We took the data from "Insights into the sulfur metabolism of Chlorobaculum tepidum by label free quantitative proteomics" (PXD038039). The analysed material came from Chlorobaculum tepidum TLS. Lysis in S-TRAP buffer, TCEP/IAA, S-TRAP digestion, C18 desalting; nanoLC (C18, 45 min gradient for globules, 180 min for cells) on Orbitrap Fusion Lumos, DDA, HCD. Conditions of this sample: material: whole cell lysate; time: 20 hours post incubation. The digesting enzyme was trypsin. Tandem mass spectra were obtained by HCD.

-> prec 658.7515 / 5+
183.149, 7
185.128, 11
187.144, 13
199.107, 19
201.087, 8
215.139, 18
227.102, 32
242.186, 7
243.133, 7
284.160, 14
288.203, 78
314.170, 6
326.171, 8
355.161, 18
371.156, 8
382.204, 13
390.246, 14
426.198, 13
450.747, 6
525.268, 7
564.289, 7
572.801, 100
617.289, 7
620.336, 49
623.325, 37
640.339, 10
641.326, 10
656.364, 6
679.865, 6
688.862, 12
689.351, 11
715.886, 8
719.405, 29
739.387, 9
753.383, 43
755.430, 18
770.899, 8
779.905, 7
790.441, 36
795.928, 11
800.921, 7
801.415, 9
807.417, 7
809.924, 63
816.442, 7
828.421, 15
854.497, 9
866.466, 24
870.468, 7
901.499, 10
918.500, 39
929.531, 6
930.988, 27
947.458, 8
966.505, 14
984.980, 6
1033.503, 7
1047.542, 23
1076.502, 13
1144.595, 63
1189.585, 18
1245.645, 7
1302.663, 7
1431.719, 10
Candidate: TSIKPEVVVGNHDELLEALTPEQAVTESKR
Posterior probability: 99%
Theoretical neutral mass: 3288.7201 Da
Precursor error: +0.3 ppm
Explained intensity: 75%
Protein: Iron-sulfur cluster-binding protein, gltD family (CT0854, Q8KE38)
Location: 484-513
Organism: Chlorobaculum tepidum
Ion assignments:
183.149, 7 ?
185.128, 11 int. AL
187.144, 13 int. LT-CO
199.107, 19 int. TP
201.087, 8 int. EA
215.139, 18 int. LT
227.102, 32 int. PE
242.186, 7 int. IK
243.133, 7 int. EL
284.160, 14 b3-H2O
288.203, 78 ?
314.170, 6 int. LEA
326.171, 8 int. PEV
355.161, 18 int. PEQ
371.156, 8 ?
382.204, 13 y10 3+
390.246, 14 y3
426.198, 13 int. PEQA
450.747, 6 y8-H2O 2+
525.268, 7 int. PEQAV
564.289, 7 y10-NH3 2+
572.801, 100 y10 2+
617.289, 7 ?
620.336, 49 y5
623.325, 37 y11 2+
640.339, 10 ?
641.326, 10 ?
656.364, 6 b6
679.865, 6 y12 2+
688.862, 12 b13 2+
689.351, 11 ?
715.886, 8 ?
719.405, 29 y6
739.387, 9 ?
753.383, 43 b14 2+
755.430, 18 b7
770.899, 8 y14-H2O 2+
779.905, 7 y14 2+
790.441, 36 y7
795.928, 11 ?
800.921, 7 b15-H2O 2+
801.415, 9 b15-NH3 2+
807.417, 7 ?
809.924, 63 b15 2+
816.442, 7 ?
828.421, 15 ?
854.497, 9 b8
866.466, 24 b16 2+
870.468, 7 ?
901.499, 10 ?
918.500, 39 y8
929.531, 6 ?
930.988, 27 b17 2+
947.458, 8 ?
966.505, 14 b18 2+
984.980, 6 ?
1033.503, 7 ?
1047.542, 23 y9
1076.502, 13 ?
1144.595, 63 y10
1189.585, 18 ?
1245.645, 7 y11
1302.663, 7 ?
1431.719, 10 ?